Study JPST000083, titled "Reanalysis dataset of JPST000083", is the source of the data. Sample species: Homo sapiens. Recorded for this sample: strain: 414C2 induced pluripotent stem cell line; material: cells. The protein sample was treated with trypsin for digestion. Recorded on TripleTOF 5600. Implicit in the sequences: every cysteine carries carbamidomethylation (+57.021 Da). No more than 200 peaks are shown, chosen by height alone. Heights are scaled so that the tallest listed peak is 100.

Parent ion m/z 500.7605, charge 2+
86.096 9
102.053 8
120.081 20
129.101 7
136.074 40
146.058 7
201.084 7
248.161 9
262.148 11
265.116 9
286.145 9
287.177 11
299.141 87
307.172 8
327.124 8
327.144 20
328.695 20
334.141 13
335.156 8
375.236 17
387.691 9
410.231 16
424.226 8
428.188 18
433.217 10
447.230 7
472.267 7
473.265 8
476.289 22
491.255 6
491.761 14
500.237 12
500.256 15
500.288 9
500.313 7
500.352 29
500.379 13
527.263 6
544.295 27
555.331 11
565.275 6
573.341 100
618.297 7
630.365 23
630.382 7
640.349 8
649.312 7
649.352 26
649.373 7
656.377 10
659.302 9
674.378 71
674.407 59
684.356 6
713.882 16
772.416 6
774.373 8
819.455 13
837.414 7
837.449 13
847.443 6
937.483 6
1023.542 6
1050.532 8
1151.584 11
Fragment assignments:
y2 +SR 262.148
y3 +I 375.236
y4 +T 476.289
y5 +P 573.341
y5²⁺ 287.177
y6 +T 674.378
y7 +Y 837.449
b3 +YYT 428.188
y5-H2O 555.331
y6-H2O 656.377
y6-H2O²⁺ 328.695
y7-H2O 819.455
y7-H2O²⁺ 410.231
a2 299.141
prec-H2O²⁺ 491.761
immonium L/I 86.096
immonium Y 136.074
Match: YYTPTISR - 99%
Calculated mass: 999.5025 Da | Explained intensity: 47% | Bond coverage: 6 of 7 | From protein: Proteasome subunit beta type-2 (PSMB2, P49721) | Protein positions: 146-153 | Protein's organism: Homo sapiens | Stretches of unproven order: S7-R8